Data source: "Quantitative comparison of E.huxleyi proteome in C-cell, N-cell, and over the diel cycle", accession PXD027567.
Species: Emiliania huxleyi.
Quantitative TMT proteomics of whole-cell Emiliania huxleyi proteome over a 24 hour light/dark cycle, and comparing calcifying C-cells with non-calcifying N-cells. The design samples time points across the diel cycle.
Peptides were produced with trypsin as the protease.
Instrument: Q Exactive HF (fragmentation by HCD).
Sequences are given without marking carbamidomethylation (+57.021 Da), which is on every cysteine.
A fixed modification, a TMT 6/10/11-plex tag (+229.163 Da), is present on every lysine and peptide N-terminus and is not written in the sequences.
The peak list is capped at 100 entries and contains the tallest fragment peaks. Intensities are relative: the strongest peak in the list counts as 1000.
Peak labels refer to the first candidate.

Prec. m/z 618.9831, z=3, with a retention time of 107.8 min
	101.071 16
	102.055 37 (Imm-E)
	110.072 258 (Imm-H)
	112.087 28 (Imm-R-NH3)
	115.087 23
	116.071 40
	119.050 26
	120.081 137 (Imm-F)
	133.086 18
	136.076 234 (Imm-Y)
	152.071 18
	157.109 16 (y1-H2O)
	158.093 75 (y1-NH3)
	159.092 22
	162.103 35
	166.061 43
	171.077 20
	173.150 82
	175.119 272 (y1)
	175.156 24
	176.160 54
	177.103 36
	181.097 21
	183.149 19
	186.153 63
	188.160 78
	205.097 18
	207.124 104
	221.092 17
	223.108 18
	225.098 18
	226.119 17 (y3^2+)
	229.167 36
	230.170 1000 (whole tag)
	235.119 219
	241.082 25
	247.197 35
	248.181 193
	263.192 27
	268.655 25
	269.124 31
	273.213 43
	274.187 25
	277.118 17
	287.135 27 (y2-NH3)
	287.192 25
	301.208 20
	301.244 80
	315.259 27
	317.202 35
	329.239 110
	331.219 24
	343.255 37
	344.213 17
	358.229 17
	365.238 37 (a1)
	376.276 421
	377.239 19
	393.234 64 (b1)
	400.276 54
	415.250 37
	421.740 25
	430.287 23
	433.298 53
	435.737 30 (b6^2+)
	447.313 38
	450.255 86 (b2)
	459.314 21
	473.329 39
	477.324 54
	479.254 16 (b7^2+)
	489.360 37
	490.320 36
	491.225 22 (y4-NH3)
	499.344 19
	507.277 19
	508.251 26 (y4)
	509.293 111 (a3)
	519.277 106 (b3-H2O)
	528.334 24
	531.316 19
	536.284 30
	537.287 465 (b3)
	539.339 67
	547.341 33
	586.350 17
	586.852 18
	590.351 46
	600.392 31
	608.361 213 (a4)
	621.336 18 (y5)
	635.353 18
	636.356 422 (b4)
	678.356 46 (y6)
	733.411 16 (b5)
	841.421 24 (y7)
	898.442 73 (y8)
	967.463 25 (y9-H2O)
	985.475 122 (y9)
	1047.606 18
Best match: YGSVPHSGYGLGFER
Match probability: 0.99
Chemical formula: C82[13C]4H124N21[15N]O24
Precursor mass error: +0.6 ppm
Cleavages seen: 13 of 14
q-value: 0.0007
Order not fixed by the main ion series: F13-E14